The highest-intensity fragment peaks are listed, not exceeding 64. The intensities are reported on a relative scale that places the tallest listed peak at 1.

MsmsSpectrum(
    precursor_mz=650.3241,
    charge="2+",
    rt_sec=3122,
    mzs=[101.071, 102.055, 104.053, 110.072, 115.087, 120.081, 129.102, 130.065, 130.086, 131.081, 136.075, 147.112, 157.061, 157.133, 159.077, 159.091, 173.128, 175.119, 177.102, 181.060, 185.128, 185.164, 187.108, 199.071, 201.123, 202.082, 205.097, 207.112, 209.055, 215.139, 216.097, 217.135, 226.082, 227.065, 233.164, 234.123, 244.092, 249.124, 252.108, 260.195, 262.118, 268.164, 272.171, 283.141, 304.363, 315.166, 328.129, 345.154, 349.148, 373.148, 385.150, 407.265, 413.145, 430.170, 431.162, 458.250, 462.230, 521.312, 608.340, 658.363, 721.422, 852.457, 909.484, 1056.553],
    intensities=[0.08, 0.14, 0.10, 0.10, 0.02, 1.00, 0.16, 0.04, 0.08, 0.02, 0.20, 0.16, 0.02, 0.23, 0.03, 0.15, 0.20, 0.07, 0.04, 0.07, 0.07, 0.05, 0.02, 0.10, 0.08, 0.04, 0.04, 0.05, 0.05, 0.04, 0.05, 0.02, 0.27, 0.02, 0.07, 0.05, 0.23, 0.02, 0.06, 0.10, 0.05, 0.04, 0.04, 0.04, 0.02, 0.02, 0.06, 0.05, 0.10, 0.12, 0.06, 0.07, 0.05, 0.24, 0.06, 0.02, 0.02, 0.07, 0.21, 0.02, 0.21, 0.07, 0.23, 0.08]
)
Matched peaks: 120.081 [immonium F]; 226.082 [b_2-H2O]; 430.170 [b_4-H2O]; 244.092 [b_2]; 909.484 [y_8]; 721.422 [y_6]; 608.340 [y_5]; 173.128 [LS-CO internal]; 129.102 [y_1-H2O]; 147.112 [y_1]; 102.055 [a_1]; 373.148 [b_3-H2O]; 349.148 [SNF internal]; 260.195 [y_2]; 104.053 [immonium M]; 130.086 [y_1-NH3]; 1056.553 [y_9]; 201.123 [LS internal]; 521.312 [y_4]; 852.457 [y_7]; 407.265 [y_3]; 234.123 [NF-CO internal]; 262.118 [NF internal]; 216.097 [a_2]; 202.082 [SN internal]; 177.102 [FG-CO internal]; 205.097 [FG internal]; 227.065 [b_2-NH3]; 315.166 [LSN internal]
Sequence: ENFGMLSNFLK
Certainty: high, 99%
PTMs: none | Calculated mass: 1298.6329 Da | Precursor mass error: +0.6 ppm | Cleavages seen: 9 of 10 | Protein match: DNA topoisomerase (PCOR1329_LOCUS33758, A0ABN9SYD0) | Residues the ladder does not order: E1-N2

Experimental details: Sample: Prorocentrum donghaiense. Sample details: material: cells (field phytoplankton); setting: coastal sea, dinoflagellate bloom area; extract: tryptic peptides, high-pH reversed-phase fraction. The protease used was trypsin. Fragmentation: HCD; instrument: Q Exactive HF.